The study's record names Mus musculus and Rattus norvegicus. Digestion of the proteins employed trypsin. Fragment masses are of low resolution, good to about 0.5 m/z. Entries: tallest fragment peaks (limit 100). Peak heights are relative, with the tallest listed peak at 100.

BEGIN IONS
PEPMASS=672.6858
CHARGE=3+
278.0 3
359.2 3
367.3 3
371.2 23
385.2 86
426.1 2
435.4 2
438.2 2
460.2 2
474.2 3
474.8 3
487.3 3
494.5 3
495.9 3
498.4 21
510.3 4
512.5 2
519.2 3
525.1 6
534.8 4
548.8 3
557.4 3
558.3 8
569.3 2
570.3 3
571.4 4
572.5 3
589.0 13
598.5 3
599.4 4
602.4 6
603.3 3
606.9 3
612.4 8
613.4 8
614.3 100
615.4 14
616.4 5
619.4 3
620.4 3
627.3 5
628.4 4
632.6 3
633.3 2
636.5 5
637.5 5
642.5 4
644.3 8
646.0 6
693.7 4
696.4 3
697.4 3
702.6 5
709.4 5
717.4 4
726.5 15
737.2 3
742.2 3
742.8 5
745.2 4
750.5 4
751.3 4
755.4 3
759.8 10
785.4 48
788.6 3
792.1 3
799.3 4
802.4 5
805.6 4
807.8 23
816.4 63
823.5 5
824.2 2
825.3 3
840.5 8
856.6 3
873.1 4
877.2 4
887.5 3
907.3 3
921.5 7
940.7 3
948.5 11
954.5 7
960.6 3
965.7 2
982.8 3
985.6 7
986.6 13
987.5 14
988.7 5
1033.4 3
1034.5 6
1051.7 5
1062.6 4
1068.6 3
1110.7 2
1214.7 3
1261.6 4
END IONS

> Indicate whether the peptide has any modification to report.
No, there is none to report.

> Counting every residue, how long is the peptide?
Peptide length = 17 residues.

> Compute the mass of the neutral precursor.
Taking the proton mass 1.00728 off the m/z and then multiplying by 3 gives 2015.036 Da.

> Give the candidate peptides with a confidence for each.
#1 RVDPGFIYNNNNNLPLR	0.99

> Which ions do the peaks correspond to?
385.2 y3, 498.4 y4, 612.4 y5, 726.5 y6, 840.5 y7, 954.5 y8, 1068.6 y9, 534.8 y9++, 371.2 b3, 785.4 b7, 948.5 b8, 474.8 b8++, 1062.6 b9, 589.0 b10++, 759.8 b13++, 816.4 b14++, 709.4 y6-NH3, 644.3 a6, 807.8 b14-NH3++ or b14-H2O++

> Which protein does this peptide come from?
Transmembrane protein 178B (Tmem178b, A0A5F8MQ13, Mus musculus), residues 50 to 66; the same sequence is also encoded elsewhere (other genes: 1).

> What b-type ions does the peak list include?
b3, b7, b8, b9, b10, b13 and b14.

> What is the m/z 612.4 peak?
m/z 612.4 is due to y5, that is, the last 5 residues (NLPLR), charge 1+.